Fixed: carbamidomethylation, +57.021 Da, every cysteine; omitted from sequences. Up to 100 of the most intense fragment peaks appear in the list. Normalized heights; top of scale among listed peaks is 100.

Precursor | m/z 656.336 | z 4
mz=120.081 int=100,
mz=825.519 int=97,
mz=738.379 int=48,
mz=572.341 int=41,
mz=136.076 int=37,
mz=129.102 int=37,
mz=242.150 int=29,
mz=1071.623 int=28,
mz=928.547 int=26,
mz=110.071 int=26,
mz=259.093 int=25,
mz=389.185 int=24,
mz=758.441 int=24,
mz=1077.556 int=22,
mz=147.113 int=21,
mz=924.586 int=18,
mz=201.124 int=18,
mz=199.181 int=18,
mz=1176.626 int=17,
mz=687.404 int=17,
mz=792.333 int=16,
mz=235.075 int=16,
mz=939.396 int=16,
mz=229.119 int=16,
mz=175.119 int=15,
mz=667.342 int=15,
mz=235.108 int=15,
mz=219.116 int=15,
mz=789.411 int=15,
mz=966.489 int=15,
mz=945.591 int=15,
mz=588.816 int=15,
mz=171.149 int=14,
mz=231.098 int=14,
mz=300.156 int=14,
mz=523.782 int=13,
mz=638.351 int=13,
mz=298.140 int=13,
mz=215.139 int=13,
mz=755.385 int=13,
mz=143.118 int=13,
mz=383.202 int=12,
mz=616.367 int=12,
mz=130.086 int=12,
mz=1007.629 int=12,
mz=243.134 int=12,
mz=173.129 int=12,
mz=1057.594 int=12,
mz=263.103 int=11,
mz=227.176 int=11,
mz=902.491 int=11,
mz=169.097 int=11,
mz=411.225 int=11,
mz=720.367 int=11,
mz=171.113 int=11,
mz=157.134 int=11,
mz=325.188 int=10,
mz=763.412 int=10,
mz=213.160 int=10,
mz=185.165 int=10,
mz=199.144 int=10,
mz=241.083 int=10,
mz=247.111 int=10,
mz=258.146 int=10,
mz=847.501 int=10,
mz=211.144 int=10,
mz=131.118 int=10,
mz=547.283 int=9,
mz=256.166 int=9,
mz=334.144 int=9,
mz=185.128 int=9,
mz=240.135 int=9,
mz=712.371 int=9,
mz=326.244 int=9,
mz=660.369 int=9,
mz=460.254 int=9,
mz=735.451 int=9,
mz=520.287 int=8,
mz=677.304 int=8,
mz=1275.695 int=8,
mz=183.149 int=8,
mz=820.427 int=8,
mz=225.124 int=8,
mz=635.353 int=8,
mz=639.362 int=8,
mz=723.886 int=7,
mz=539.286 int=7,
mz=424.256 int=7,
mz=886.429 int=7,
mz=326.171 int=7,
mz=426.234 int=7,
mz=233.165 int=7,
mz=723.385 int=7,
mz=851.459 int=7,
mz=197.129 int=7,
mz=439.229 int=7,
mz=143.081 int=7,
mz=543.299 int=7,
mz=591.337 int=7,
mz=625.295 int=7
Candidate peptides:
- LTHSVEAIDFSM[+15.9949]VVDDFKPSIQK (99%)
PTMs: oxidation on M12 | Explained intensity: 36% | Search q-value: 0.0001 | Taxon: Dehalobacter restrictus | Precursor neutral mass: 2621.315 Da | Order not shown by the fragments: L1-T2, H3-S4, V5-E6, S11-M12, F17-K18, P19-Q22
Fragment ions: 120.081: imm F, 738.379: b7+, 572.341: y5+, 129.102: y1-H2O+, 110.071: imm H, 1077.556: y9+, 147.113: y1+, 1176.626: y10+, 667.342: b6+, 966.489: b9+, 588.816: y10++, 300.156: internal VEA, 638.351: y11++, 215.139: b2+, 755.385: y13++, 130.086: y1-NH3+, 720.367: b7-H2O+, 258.146: y2-NH3+, 847.501: y7+, 334.144: internal SM[+15.9949]V, 460.254: internal FKPS, 520.287: b5-H2O+, 1275.695: y11+, 723.886: y13-CH4SO++ 13C, 539.286: y9++, 424.256: y7++, 886.429: y15++, 426.234: b8++, 723.385: y13-CH4SO++, 851.459: b8+, 197.129: b2-H2O+, 439.229: b4+
Another precursor seems to contribute: EEIFDYMHNI, charge 2, m/z 655.79; its peaks: 259.093: b2+, 383.202: y3+, 677.304: y5+, 792.333: y6+, 939.396: y7+

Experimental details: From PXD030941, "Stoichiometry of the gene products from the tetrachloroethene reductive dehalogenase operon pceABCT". The analysed material came from Dehalobacter restrictus. Proteolysis: trypsin. Acquisition details: instrument Orbitrap Exploris 480, fragmentation HCD.